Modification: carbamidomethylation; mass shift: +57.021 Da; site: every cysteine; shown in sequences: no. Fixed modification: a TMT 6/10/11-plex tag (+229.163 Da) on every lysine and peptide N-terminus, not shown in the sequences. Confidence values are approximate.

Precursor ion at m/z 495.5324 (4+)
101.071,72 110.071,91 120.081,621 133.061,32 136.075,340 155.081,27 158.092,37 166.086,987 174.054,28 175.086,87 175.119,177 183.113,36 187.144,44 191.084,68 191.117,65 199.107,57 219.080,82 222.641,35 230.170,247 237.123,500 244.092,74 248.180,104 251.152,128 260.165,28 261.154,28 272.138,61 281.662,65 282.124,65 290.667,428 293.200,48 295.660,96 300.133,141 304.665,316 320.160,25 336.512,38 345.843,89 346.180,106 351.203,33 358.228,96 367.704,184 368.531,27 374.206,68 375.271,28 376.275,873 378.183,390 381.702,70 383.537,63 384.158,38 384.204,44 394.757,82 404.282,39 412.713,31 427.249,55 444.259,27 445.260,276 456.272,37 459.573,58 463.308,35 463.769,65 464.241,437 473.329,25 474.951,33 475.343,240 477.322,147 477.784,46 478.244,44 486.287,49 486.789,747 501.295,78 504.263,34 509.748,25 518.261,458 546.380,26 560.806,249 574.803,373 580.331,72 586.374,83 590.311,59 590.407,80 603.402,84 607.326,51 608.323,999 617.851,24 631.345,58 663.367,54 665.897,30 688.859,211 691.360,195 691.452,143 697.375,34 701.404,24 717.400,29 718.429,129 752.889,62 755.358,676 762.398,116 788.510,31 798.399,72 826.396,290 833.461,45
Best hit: RN(+0.98)EHGPNLLDQVK
Posterior probability: 99%
Other contenders: nothing close
PTMs: deamidation on N2 | Molecular formula: C80[13C]8H145N23[15N]2O26 | Mass error: +0.2 ppm | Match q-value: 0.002 | Organism: Oceanidesulfovibrio marinus | Measured neutral mass: 1978.100 Da | Residues whose order the peaks leave open: R1-N2, E3-H4, P6-N7
Fragment annotation: 101.071: Imm-Q | 110.071: Imm-H | 230.170: cleaved tag | 251.152: b2++ | 345.843: b7+++ | 346.180: b7+++ iso1 | 351.203: y4-NH3++ | 376.275: y1 | 383.537: b8+++ | 384.204: b4++ | 412.713: b5++ | 459.573: b10+++ | 475.343: y2 | 501.295: b2 | 509.748: b7-NH3++ | 518.261: b7++ | 574.803: b8++ | 586.374: y3-NH3 | 603.402: y3 | 631.345: b9++ | 688.859: b10++ | 701.404: y4-NH3 | 718.429: y4 | 752.889: b11++

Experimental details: Source organism: Oceanidesulfovibrio marinus. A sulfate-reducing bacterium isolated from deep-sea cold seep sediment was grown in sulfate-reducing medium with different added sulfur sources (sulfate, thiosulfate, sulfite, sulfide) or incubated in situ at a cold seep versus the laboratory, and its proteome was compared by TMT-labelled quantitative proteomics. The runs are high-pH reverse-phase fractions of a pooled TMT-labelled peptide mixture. The sample: run type: fraction series; strain: CS1; material: cells. Proteolysis was carried out with trypsin. Mass spectrometer: Q Exactive Plus. Fragmentation method: HCD.